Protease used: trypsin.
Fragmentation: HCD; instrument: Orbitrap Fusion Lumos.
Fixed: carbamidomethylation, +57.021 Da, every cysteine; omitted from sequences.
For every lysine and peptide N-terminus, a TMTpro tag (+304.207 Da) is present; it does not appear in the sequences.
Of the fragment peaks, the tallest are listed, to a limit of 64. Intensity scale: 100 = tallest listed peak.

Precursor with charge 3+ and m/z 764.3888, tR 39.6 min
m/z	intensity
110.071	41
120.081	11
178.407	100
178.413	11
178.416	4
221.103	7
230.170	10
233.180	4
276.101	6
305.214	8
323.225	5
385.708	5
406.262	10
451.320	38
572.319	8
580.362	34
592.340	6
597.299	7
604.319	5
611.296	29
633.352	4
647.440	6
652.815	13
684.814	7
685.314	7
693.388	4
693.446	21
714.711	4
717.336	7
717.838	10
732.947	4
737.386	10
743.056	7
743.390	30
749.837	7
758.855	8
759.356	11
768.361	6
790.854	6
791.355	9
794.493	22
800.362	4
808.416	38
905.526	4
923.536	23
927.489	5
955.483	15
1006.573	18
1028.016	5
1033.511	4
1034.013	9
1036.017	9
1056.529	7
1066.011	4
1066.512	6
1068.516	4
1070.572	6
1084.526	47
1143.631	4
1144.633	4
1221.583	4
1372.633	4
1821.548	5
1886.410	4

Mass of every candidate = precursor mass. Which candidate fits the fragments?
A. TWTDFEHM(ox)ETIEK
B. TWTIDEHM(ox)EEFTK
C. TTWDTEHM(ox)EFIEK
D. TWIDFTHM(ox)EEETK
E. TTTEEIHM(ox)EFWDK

Answer: A

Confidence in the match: near certain
Fragment assignments:
1084.526,b6
110.071,imm H
808.416,b4
451.320,y1
580.362,y2
611.296,b7++
923.536,y5
794.493,y4
693.446,y3
1006.573,y6-CH4SO
955.483,b5
120.081,imm F
406.262,b1
791.355,b10-H2O++ 13C
305.214,tag ion
572.319,y7-CH4SO++
685.314,b8++ 13C
1056.529,a6
743.056,precursor-CH4SO+++
684.814,b8++
1066.512,b6-H2O
1070.572,y6
790.854,b10-H2O++
592.340,b2
604.319,y7++
927.489,a5
905.526,y5-H2O
1144.633,y7-CH4SO 13C
693.388,b3
1143.631,y7-CH4SO
1221.583,b7